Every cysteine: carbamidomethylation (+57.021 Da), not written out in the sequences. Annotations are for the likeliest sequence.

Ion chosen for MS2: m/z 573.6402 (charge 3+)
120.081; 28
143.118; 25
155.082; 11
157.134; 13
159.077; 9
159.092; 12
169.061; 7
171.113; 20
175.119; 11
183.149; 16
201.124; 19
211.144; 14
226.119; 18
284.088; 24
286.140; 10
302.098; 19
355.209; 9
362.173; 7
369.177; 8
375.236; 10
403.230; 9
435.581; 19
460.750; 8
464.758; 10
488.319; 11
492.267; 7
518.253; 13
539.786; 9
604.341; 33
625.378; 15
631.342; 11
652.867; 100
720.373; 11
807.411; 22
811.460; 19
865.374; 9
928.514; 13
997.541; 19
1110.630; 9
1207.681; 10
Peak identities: y1 +R = 175.119 | y3 +VT = 375.236 | y4 +I = 488.319 | y5 +H = 625.378 | y6 +W = 811.460 | y7 +W = 997.541 | y8 +L = 1110.630 | y9 +P = 1207.681 | y9^2 = 604.341 | y10^2 +P = 652.867 | b3 +EGD = 302.098 | b2-H2O = 169.061 | b3-H2O = 284.088 | a2 = 159.077 | internal-LP-CO = 183.149 | internal-VT = 201.124 | internal-LP = 211.144 | internal-GDL = 286.140 | imm(W) = 159.092
Best hit: EGDLPPLWWHIVTR (99%)
PTMs: none | Chemical formula: C82H119N21O20 | Calculated monoisotopic mass: 1717.8940 Da | Error: +2.8 ppm | Matched intensity: 57% | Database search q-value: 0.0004 | Measured neutral mass: 1717.899 Da | Order not fixed by the main ion series: E1-D3, V12-T13

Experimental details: The sample is from Mus musculus. Sample details: material: brain tryptic digest; dose: 100 ng peptide injected. The peptides result from digestion with trypsin. Instrument: Q Exactive (fragmentation by HCD).